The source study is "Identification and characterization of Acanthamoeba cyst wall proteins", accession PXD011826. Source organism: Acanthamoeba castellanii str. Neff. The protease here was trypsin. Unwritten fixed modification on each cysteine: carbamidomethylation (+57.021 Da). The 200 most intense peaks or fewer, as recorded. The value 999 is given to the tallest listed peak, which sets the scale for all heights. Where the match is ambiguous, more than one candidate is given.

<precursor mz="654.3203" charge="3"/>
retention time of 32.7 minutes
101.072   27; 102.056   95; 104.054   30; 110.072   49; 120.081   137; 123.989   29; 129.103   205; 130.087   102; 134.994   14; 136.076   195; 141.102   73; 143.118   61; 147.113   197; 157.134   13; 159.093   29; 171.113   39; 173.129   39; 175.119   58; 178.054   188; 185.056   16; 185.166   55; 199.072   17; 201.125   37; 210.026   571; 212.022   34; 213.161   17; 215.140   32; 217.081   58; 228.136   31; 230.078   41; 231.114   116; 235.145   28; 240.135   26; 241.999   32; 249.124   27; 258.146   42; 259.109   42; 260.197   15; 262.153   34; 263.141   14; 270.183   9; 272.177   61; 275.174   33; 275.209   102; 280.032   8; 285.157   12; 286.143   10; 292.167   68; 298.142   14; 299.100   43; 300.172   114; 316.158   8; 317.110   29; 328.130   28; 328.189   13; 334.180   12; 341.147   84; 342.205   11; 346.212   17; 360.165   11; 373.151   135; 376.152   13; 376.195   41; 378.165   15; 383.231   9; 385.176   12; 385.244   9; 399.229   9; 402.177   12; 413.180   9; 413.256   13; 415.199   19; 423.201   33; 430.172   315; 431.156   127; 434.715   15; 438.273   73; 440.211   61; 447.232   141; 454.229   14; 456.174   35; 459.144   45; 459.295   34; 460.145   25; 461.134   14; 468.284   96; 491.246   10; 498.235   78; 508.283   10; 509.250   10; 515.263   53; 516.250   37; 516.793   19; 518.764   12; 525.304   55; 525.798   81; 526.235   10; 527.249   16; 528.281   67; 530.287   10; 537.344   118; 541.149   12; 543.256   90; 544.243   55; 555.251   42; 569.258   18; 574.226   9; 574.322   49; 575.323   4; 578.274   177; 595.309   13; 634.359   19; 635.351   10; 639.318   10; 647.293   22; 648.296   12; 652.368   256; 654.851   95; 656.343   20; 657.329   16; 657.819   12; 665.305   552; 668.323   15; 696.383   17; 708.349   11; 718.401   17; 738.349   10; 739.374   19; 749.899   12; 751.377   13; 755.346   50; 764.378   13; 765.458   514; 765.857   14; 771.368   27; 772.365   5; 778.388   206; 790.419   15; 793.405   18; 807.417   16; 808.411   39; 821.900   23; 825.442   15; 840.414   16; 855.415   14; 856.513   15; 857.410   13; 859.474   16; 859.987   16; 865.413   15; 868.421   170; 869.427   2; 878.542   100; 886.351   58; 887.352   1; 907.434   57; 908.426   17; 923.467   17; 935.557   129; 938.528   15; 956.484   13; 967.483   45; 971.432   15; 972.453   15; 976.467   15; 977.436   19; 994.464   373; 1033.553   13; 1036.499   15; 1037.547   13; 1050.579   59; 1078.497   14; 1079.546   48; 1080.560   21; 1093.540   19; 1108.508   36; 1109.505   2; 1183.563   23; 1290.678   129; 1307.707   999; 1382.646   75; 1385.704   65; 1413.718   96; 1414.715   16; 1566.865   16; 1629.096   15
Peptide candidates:
* IWLDPNEVSEISMANSR - very strong
Elemental formula: C84H133N23O29S; Calculated monoisotopic mass: 1959.9360 Da; Precursor error: +1.6 ppm; Matched intensity: 24%; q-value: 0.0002; Neutral mass: 1959.939 Da
Explained peaks: y6 at 665.305 | y9 at 994.464 | y7 at 778.388 | y5 at 578.274 | b7 at 868.421 | y4 at 447.232 | b2 at 300.172 | imm E at 102.056 | PNE internal at 341.147 | b4 at 528.281 | a2 at 272.177 | LDPN internal at 440.211 | y1 at 175.119 | y8 at 907.434 | b8 at 967.483 | y3 at 376.195 | DPNE internal at 456.174 | y2 at 262.153 | imm M at 104.054 | imm W at 159.093 | b10 at 1183.563 | y6-H2O at 647.293 | y10 at 1093.540 | b6 at 739.374 | WLD internal at 415.199 | y9-NH3 at 977.436 | PNEVS internal at 527.249 | y9-H2O at 976.467 | b9-H2O at 1036.499 | y14-H2O++ at 765.857 | b3 at 413.256 | y6-H2O 13C at 648.296 | b7 13C at 869.427